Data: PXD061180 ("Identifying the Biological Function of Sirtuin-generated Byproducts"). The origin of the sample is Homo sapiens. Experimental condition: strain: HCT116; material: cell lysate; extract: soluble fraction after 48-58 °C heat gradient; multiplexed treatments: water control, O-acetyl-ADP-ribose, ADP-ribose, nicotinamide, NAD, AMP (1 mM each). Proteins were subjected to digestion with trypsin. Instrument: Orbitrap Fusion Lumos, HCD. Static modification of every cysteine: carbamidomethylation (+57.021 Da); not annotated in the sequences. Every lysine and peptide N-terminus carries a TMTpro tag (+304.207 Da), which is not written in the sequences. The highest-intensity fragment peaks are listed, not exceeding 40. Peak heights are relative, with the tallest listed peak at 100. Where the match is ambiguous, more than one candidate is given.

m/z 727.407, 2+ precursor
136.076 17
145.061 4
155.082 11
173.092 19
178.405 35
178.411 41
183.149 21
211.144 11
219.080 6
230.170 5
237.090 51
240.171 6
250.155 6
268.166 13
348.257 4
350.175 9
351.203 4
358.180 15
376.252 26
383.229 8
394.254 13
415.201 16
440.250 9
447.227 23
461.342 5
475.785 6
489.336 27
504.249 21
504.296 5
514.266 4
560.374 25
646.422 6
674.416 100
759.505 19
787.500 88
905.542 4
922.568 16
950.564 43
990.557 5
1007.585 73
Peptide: AIANLYGPLM[Oxidation]A (high)
Mods: oxidation on M10
Intensity explained: 84%
Measured neutral mass: 1452.799 Da
Termini: one end was not made by the enzyme
Residues whose order the peaks leave open: M10-A11
Peak annotations:
136.076 17 immonium Y
145.061 4 ?
155.082 11 GP internal
173.092 19 y2-64
178.405 35 ?
178.411 41 ?
183.149 21 PL-28 internal
211.144 11 PL internal
219.080 6 y2-18
230.170 5 ?
237.090 51 y2
240.171 6 ?
250.155 6 ?
268.166 13 GPL internal
348.257 4 a1
350.175 9 y3
351.203 4 ?
358.180 15 PLM[Oxidation] internal
376.252 26 b1
383.229 8 y4-64
394.254 13 ?
415.201 16 GPLM[Oxidation] internal
440.250 9 y5-64
447.227 23 y4
461.342 5 a2
475.785 6 ?
489.336 27 b2
504.249 21 y5
504.296 5 ?
514.266 4 ?
560.374 25 b3
646.422 6 a4
674.416 100 b4
759.505 19 a5
787.500 88 b5
905.542 4 ?
922.568 16 a6
950.564 43 b6
990.557 5 b7-17
1007.585 73 b7